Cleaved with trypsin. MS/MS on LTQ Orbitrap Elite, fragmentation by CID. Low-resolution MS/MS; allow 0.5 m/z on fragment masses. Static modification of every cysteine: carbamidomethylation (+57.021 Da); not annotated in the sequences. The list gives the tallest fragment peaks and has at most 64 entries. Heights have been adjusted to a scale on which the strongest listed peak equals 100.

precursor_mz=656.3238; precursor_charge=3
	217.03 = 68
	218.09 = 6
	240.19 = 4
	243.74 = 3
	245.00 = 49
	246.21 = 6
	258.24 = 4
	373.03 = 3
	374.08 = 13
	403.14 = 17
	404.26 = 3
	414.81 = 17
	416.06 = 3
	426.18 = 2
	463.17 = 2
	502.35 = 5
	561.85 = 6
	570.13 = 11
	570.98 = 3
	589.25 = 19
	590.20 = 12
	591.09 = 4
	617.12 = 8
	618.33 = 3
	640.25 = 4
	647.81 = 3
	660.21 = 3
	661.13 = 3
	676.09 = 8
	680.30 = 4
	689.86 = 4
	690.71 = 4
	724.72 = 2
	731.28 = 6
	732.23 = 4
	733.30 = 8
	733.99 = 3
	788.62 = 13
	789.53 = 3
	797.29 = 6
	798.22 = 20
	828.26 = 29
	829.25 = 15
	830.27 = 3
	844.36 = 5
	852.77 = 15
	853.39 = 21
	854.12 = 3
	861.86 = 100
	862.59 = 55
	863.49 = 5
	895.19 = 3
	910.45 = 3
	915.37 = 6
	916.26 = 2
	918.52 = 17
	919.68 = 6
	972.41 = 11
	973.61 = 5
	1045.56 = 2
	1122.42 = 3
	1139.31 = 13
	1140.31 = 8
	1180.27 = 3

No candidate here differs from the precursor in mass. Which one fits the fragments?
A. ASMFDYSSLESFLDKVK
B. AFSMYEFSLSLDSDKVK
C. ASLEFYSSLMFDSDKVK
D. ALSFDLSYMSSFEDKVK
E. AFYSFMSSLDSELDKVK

ALSFDLSYMSSFEDKVK, labeled D.

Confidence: 95%
Ions assigned:
- 374.08: y3 +KVK
- 245.00: y4++ +D
- 861.86: b15++
- 788.62: b14-H2O++